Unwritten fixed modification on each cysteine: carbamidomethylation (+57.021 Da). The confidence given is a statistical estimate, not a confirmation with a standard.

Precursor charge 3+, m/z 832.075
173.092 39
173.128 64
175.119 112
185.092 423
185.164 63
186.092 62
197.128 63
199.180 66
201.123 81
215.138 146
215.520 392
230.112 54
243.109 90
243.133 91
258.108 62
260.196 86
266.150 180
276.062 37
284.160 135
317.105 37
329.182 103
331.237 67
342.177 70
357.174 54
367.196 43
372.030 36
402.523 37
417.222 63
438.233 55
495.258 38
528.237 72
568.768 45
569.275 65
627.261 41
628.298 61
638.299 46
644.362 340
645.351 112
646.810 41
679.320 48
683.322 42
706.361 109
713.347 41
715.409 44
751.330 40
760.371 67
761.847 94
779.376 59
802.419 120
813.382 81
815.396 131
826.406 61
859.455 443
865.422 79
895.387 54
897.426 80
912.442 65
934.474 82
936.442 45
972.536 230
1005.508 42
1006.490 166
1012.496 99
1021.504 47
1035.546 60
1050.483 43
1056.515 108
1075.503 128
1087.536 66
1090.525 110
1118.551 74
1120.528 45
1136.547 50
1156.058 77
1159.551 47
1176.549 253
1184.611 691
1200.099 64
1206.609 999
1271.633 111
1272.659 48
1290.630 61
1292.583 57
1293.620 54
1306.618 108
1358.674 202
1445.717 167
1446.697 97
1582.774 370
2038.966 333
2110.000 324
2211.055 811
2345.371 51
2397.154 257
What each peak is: 260.196 (y2 +LK), 331.237 (y3 +A), 644.362 (y6 +PSE), 715.409 (y7 +A), 802.419 (y8 +S), 859.455 (y9 +G), 972.536 (y10 +L), 1184.611 (y12 +PD), 1271.633 (y13 +S), 1358.674 (y14 +S), 1445.717 (y15 +S), 1582.774 (y16 +H), 2038.966 (y21), 2110.000 (y22 +A), 2211.055 (y23 +T), 2397.154 (y25 +SV), 185.092 (b2 +PS), 284.160 (b3 +V), 628.298 (b7), 813.382 (b9 +NA), 912.442 (b10 +V), 1136.547 (b12 +HS), 568.768 (b12^2), 761.847 (b16^2), 266.150 (b3-H2O), 367.196 (b4-H2O), 438.233 (b5-H2O), 495.258 (b6-H2O), 1292.583 (b14-H2O), 646.810 (b14-H2O^2), 826.406 (p-NH3^3), 173.092 (int. TA), 173.128 (int. VT-CO), 201.123 (int. VT), 230.112 (int. TAG), 329.182 (int. VTAG)
Top candidate: PSVTAGDNAVHSSSPDLGSAPSEALK
Match confidence: 0.99
Explained intensity: 53%
Bonds covered: 19 of 25
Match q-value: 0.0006
Protein: Caprin-1a isoform X1 (caprin1a, A0ACD6B5T4)
Protein positions: 2-27
Species: Danio rerio
Residues the ladder does not order: G6-D7, N8-A9, P15-D16, P21-E23, L25-K26

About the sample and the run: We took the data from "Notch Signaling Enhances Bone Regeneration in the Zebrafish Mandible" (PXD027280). The origin of the sample is Danio rerio. The study asks how Notch signaling affects bone regeneration after mandibular injury in zebrafish, using pharmacological Notch inhibition and conditional transgenic Notch stimulation. Proteomics of the regenerating mandible tissue was used to examine how Notch shapes the metabolic landscape of the callus. Experimental condition: material: regenerating mandible tissue. The protease here was trypsin. The data come from Q Exactive HF. Fragments with a clear isotope pattern were recalculated as singly charged ions.